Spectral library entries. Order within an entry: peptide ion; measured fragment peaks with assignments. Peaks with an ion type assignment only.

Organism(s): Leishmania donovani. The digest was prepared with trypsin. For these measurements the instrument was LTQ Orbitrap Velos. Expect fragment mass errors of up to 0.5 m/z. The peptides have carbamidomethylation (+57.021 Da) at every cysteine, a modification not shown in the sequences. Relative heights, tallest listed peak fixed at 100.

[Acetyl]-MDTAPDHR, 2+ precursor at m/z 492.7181
158.04	7	y1-NH3
175.01	25	y1
289.10	11	b2
312.18	51	y2
372.04	35	b3-H2O
390.05	25	b3
506.20	11	y4-H2O
524.19	100	y4
595.34	26	y5
696.29	12	y6
811.39	9	y7
Confidence in the match: very high, 99%